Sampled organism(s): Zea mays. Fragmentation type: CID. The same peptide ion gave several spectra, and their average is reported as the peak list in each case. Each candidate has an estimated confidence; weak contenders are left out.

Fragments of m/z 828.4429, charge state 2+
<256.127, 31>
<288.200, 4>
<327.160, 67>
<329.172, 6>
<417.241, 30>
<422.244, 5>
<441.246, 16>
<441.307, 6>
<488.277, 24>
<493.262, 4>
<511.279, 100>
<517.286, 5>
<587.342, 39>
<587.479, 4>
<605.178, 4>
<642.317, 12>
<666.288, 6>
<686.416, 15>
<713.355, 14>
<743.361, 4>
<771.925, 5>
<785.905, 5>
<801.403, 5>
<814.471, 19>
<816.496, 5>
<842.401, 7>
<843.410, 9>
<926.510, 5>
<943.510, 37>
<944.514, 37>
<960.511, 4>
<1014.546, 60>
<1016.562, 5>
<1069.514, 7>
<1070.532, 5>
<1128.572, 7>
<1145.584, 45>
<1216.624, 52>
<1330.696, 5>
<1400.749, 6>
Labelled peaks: 288.200 -> y2, 417.241 -> y3, 488.277 -> y4, 587.342 -> y5, 686.416 -> y6, 814.471 -> y7, 943.510 -> y8, 1014.546 -> y9, 1145.584 -> y10, 1216.624 -> y11, 1400.749 -> y13, 256.127 -> b3, 327.160 -> b4, 511.279 -> b6, 642.317 -> b7, 713.355 -> b8, 842.401 -> b9, 1069.514 -> b11, 1128.572 -> y10-NH3, 493.262 -> b6-H2O, 944.514 -> y8 13C, 1070.532 -> b11 13C
Candidate: [+42.0106]-AAAALAMAEQVVAELR
Assignment confidence: 0.99
Chemical formula: C71H122N20O23S
Intensity explained: 86%
Cleavages seen: 12 of 15
Order not fixed by the main ion series: A1-A3, L15-R16